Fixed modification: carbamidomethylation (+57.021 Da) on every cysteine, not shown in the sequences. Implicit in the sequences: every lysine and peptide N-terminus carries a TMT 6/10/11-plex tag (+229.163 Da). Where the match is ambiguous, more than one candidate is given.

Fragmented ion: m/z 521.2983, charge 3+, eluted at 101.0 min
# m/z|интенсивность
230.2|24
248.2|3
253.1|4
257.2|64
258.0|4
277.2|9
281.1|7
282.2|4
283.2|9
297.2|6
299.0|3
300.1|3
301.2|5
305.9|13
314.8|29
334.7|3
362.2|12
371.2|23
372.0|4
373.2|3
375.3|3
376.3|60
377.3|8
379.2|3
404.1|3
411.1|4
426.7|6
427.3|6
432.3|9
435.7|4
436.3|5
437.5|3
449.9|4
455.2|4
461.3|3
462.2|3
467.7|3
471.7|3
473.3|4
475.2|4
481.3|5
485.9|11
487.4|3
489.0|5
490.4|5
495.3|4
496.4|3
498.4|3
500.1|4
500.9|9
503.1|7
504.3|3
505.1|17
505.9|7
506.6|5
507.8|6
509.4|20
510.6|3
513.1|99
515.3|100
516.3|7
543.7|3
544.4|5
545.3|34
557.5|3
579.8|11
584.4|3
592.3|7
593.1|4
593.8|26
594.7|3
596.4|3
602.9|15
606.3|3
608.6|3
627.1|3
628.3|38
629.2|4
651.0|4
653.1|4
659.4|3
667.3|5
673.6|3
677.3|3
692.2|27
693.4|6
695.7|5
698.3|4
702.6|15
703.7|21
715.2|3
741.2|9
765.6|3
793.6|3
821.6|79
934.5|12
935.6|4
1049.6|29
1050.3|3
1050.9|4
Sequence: MAIFEIDHK, 99%
Mods: only the fixed ones; Formula: C66[13C]8H118N14[15N]2O18S; Calculated mass: 1560.8740 Da; Mass error: -0.6 ppm; Explained intensity: 62%; Precursor neutral mass: 1560.873 Da; Residues the ladder does not order: M1-A2
Assigned peaks:
y2++: 257.2
y3++: 314.8
y4-H2O++: 362.2
y4++: 371.2
y1+: 376.3
y1+ M+1: 377.3
b2+: 432.3
y6++: 509.4
y2+: 513.1
p-H2O+++: 515.3
b3+: 545.3
b8++: 593.8
y3+: 628.3
y3+ M+1: 629.2
b4+: 692.2
y4+: 741.2
b5+: 821.6
b6+: 934.5
b6+ M+1: 935.6
b7+: 1049.6

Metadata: Species sampled: Paratrimastix pyriformis. The sample: material: cells; tmt channels: differential centrifugation subcellular fractions (LOPIT). Proteolysis: trypsin. Mass spectrometer Orbitrap Fusion, fragmentation CID. MS2 resolution: low (0.5 m/z tolerance).